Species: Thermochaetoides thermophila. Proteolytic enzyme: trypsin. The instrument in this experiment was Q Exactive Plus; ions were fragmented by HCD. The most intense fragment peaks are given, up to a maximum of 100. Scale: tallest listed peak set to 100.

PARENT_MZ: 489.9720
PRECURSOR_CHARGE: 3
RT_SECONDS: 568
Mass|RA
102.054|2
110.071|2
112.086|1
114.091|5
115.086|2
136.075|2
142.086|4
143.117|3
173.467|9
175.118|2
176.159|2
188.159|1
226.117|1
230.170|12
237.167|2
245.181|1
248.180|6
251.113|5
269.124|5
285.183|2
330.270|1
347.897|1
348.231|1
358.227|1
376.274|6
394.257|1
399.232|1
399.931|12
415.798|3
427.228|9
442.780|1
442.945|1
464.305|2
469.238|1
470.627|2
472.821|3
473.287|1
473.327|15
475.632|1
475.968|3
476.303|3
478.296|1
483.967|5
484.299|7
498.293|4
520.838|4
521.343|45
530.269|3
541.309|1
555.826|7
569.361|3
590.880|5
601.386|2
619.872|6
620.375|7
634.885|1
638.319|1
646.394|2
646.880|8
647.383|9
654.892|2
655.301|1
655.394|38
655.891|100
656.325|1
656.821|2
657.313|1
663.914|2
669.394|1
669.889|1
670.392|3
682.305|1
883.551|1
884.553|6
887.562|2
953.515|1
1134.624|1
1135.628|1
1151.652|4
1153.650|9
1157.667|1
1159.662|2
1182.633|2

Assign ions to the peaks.
- E immonium, 102.054
- R-17 immonium, 112.086
- a1, 114.091
- b1, 142.086
- cleaved tag, 230.170
- y2^2, 237.167
- y5^3, 347.897
- y5^3 isotope, 348.231
- y1, 376.274
- a3, 399.232
- y6^3, 399.931
- y3^2, 415.798
- b3, 427.228
- y7^3, 442.945
- y4-17^2, 464.305
- y4^2, 472.821
- y2, 473.327
- parent-18^3, 483.967
- parent-17^3, 484.299
- b6^2, 498.293
- y5^2, 521.343
- int PNK(tmt), 569.361
- y6-17^2, 590.880
- b5, 638.319
- y7^2, 663.914

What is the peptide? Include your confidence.
1) (ac)-VERPNK(tmt)PK(tmt) (confidence 99%)